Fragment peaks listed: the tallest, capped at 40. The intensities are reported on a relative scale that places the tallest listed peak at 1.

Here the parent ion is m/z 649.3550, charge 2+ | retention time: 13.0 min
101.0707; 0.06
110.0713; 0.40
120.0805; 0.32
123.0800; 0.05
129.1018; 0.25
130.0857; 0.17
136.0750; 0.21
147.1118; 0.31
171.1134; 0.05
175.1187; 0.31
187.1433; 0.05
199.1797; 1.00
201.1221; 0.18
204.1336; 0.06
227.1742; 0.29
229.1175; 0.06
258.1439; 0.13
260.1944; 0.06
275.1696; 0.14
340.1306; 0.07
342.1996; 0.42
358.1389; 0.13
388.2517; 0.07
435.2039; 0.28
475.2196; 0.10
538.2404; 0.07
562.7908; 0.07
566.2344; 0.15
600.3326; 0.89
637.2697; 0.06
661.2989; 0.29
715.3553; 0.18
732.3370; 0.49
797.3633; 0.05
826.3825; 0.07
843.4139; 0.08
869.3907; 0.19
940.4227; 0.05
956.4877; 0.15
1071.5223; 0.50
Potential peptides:
- IIDLQDPDIQK | 99%
Formula: C57H96N14O20; Monoisotopic mass: 1296.6925 Da; Share of listed intensity explained: 59%; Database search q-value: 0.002; From protein: Large ribosomal subunit protein mL46 (DDB_G0290311, Q54G88); Residues: 84-94; Species: Dictyostelium discoideum; Stretches of unproven order: P7-D8
Identified fragments: 101.07 = Q immonium, 129.10 = y1-18, 130.09 = y1-17, 147.11 = y1, 199.18 = a2, 201.12 = ID-28 internal, 227.17 = b2, 229.12 = ID internal, 258.14 = y2-17, 275.17 = y2, 342.20 = b3, 388.25 = y3, 600.33 = y5, 715.36 = y6, 826.38 = y7-17, 843.41 = y7, 956.49 = y8, 1071.52 = y9

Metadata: Organisms in this study: Dictyostelium discoideum and Salmonella enterica subsp. enterica serovar Typhimurium str. 14028S. Sample conditions: fraction: gel slice 7. Digestion of the proteins employed trypsin. Acquisition: HCD on Q Exactive.